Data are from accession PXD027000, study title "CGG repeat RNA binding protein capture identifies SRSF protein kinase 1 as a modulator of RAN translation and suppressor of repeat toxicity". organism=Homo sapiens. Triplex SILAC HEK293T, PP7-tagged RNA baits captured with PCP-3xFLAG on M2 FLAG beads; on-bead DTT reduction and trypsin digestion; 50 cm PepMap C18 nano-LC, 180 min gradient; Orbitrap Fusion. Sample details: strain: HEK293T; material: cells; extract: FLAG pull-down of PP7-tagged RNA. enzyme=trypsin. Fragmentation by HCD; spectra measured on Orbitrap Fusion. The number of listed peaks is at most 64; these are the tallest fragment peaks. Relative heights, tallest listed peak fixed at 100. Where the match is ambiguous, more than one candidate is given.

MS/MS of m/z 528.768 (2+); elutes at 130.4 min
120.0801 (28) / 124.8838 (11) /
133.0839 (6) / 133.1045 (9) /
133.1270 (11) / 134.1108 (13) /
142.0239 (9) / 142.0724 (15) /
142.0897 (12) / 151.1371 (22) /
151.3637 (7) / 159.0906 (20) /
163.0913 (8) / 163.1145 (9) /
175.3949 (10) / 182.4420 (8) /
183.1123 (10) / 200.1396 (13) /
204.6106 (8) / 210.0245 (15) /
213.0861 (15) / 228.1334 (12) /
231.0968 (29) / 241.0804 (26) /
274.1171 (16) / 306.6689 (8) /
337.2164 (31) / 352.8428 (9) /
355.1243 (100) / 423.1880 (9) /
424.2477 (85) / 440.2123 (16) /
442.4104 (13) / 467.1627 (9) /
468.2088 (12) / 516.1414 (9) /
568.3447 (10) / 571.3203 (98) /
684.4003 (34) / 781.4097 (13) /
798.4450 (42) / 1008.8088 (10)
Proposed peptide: EENLFSWK[Label:2H(4)]
Est. probability: 0.99
PTMs: a SILAC label on K8; Monoisotopic mass: 1055.5226 Da; Explained intensity: 71%; Bonds covered: 6 of 7; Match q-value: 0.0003; Measured neutral mass: 1055.521 Da
Ions assigned: 151.1371 = y1, 337.2164 = y2, 424.2477 = y3, 571.3203 = y4, 684.4003 = y5, 798.4450 = y6, 133.1270 = y1-18, 134.1108 = y1-17, 781.4097 = y6-17, 241.0804 = b2-18, 355.1243 = b3-18, 468.2088 = b4-18, 231.0968 = a2, 200.1396 = int NL-28, 228.1334 = int NL, 274.1171 = int SW, 120.0801 = Imm-F, 159.0906 = Imm-W